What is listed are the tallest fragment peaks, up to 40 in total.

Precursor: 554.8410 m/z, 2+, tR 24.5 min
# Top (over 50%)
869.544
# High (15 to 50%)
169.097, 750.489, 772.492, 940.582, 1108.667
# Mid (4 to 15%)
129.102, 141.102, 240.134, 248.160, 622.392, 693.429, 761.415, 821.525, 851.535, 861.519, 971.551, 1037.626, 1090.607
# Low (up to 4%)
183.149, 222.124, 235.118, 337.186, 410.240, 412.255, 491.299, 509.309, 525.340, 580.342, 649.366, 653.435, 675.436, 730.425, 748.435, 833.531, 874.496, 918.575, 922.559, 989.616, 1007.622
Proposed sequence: APAPPSKVIKT - near certain
Modified residues: none
Calculated mass: 1107.6652 Da
Precursor mass error: +2.0 ppm
Intensity explained: 77%
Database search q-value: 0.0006
From protein: Wings apart-like protein homolog (WAPL, Q7Z5K2)
Residues: 598-608
Protein's organism: Homo sapiens
Order not fixed by the main ion series: S6-K7
Marked peaks: 141.102 a2 | 169.097 b2 | 222.124 b3-H2O | 240.134 b3 | 248.160 y2 | 337.186 b4 | 410.240 PPSK internal | 412.255 PSKV internal | 509.309 PPSKV internal | 525.340 PSKVI internal | 622.392 PPSKVI internal | 649.366 b7 | 653.435 PSKVIK internal | 675.436 y6 | 730.425 b8-H2O | 748.435 b8 | 772.492 y7 | 851.535 y8-H2O | 861.519 b9 | 869.544 y8 | 940.582 y9 | 989.616 b10 | 1037.626 y10 | 1108.667 precursor

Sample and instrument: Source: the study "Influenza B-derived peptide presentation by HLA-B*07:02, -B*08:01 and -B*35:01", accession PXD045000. Sample: Homo sapiens. Recorded for this sample: strain: C1R.B*07:02; material: B-lymphoblastoid cells; genotype: transfected with HLA-B*07:02; treatment: uninfected; extract: HLA class I peptides immunopurified with W6/32 antibody; fraction: pool 8. Digestion: none; peptides measured without protease treatment. MS instrument: Q Exactive.